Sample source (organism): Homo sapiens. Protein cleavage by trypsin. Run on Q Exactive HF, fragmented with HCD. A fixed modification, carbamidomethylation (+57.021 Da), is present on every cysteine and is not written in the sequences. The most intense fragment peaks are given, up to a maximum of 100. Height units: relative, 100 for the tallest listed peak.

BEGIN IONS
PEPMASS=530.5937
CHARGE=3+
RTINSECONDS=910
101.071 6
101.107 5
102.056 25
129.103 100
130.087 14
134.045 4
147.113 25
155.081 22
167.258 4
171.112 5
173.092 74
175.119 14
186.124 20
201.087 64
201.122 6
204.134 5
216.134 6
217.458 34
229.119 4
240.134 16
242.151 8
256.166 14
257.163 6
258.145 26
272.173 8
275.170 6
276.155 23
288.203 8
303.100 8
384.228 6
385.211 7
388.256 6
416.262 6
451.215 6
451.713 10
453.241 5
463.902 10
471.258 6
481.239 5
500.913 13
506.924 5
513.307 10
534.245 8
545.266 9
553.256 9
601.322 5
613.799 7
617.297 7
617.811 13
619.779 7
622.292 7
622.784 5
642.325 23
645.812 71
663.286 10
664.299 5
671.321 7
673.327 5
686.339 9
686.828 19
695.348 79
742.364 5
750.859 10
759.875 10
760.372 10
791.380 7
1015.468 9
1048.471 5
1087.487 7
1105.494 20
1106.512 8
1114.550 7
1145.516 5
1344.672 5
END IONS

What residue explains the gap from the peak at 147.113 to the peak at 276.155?
The gap equals 129.042 and corresponds to glutamate (E), which has a residue mass of 129.043.

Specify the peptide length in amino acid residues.
Peptide length = 14 residues.

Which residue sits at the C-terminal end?
Lysine, i.e. K.

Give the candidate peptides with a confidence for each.
1) AEVGKGEQKEEEEK (99%)

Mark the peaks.
- Imm-Q, 101.071
- Imm-K, 101.107
- Imm-E, 102.056
- y1-H2O, 129.103
- y1-NH3, 130.087
- y1, 147.113
- a2, 173.092
- internal GK, 186.124
- b2, 201.087
- internal EV, 229.119
- internal QK, 257.163
- y2-H2O, 258.145
- y2, 276.155
- y7-H2O++, 451.215
- y7-NH3++, 451.713
- y12+++, 463.902
- y4, 534.245
- y9++, 553.256
- y10++, 617.297
- y11++, 645.812
- y5, 663.286
- y12-H2O++, 686.339
- y12-NH3++, 686.828
- y12++, 695.348
- y13-H2O++, 750.859
- y13++, 759.875
- y13++ 13C, 760.372
- y6, 791.380
- y8, 1048.471
- y9-H2O, 1087.487
- y9, 1105.494